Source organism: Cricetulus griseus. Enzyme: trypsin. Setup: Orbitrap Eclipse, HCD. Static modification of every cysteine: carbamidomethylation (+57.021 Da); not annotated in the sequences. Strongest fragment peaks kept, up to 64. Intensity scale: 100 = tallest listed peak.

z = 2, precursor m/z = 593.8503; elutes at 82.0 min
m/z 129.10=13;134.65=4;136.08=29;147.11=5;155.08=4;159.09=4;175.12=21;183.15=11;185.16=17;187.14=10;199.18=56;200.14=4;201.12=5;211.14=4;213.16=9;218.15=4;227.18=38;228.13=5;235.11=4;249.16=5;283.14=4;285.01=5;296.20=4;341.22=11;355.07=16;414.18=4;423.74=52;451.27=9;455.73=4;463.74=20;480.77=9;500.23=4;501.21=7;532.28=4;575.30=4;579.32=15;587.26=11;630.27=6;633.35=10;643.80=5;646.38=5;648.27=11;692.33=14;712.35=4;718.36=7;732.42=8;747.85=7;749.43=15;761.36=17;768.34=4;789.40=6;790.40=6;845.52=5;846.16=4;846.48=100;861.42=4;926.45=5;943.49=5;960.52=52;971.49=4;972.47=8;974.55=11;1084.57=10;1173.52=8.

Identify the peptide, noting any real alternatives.
LLNPGLQLYR
Estimated probability: 0.99
Not ruled out: n/a

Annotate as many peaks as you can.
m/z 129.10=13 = none;134.65=4 = none;136.08=29 = Imm-Y;147.11=5 = none;155.08=4 = internal PG;159.09=4 = none;175.12=21 = y1;183.15=11 = none;185.16=17 = none;187.14=10 = none;199.18=56 = a2;200.14=4 = internal LN-CO;201.12=5 = none;211.14=4 = none;213.16=9 = none;218.15=4 = none;227.18=38 = b2;228.13=5 = internal LN;235.11=4 = none;249.16=5 = none;283.14=4 = none;285.01=5 = none;296.20=4 = none;341.22=11 = b3;355.07=16 = none;414.18=4 = none;423.74=52 = y7++;451.27=9 = y3;455.73=4 = none;463.74=20 = none;480.77=9 = y8++;500.23=4 = none;501.21=7 = none;532.28=4 = none;575.30=4 = none;579.32=15 = y4;587.26=11 = none;630.27=6 = none;633.35=10 = none;643.80=5 = none;646.38=5 = none;648.27=11 = none;692.33=14 = none;712.35=4 = none;718.36=7 = none;732.42=8 = none;747.85=7 = none;749.43=15 = y6;761.36=17 = none;768.34=4 = none;789.40=6 = none;790.40=6 = none;845.52=5 = none;846.16=4 = none;846.48=100 = y7;861.42=4 = none;926.45=5 = none;943.49=5 = none;960.52=52 = y8;971.49=4 = none;972.47=8 = none;974.55=11 = none;1084.57=10 = none;1173.52=8 = none.

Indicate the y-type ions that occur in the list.
y1, y3, y4, y6, y7 and y8.